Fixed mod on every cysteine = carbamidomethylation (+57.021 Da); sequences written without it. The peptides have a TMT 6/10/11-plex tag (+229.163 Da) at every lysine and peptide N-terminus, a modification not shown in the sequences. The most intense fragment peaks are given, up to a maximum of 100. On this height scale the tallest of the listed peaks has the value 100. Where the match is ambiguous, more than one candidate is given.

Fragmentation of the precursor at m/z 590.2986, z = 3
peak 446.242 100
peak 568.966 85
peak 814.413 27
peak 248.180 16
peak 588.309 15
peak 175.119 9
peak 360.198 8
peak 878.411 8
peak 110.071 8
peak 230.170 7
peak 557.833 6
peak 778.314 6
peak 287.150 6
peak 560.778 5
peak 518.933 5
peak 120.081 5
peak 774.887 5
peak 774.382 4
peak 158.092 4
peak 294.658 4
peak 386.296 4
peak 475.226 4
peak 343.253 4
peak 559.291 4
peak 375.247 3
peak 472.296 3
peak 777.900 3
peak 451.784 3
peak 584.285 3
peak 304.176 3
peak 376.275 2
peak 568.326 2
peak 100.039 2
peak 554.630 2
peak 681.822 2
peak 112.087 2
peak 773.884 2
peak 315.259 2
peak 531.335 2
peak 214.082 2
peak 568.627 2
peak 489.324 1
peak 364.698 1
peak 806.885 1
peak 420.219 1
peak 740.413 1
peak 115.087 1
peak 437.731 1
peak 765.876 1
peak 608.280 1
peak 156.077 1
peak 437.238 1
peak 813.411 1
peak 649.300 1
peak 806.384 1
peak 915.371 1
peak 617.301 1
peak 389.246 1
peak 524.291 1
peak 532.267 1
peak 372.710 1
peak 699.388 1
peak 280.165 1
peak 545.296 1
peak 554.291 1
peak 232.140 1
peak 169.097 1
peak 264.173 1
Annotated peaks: 175.119: y_1 +R, 232.140: y_2 +G, 420.219: y_4 +TS, 588.309: y_6 +PA, 294.658: y_6 2+, 372.710: y_7 2+ +R, 446.242: y_8 2+ +F, 532.267: y_10 2+ +GD, 649.300: y_12 2+ +SM(+15.99), 343.253: b_1 +L, 472.296: b_2 +E, 878.411: b_6, 158.092: y_1-NH3, 437.238: y_8-H2O 2+, 437.731: y_8-NH3 2+, 617.301: y_12-CH4SO 2+, 699.388: b_5-CH4SO, 814.413: b_6-CH4SO, 315.259: a_1, 531.335: a_3, 568.966: prec-CH4SO 3+, 112.087: R-NH3 immonium, 120.081: F immonium, 230.170: cleaved tag
Suggested sequence: LESM(+15.99)GDFRPATSGR (very strong)
Modified residues: oxidation on M4
Matched intensity: 68%
From protein: Yip1 domain-containing protein (DQK91_00285, A0A6P1ZKS0)
Residues: 136-149
Organism: Oceanidesulfovibrio marinus
Measured neutral mass: 1767.874 Da
Order not fixed by the main ion series: S3-M4, G5-D6, P9-A10, T11-S12

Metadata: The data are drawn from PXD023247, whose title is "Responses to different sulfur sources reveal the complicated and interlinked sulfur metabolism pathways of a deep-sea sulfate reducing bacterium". Sample from Oceanidesulfovibrio marinus. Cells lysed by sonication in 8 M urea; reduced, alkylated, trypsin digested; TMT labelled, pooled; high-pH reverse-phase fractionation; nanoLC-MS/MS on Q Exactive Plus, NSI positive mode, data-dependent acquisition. The protease used was trypsin. MS/MS on Q Exactive Plus, fragmentation by HCD.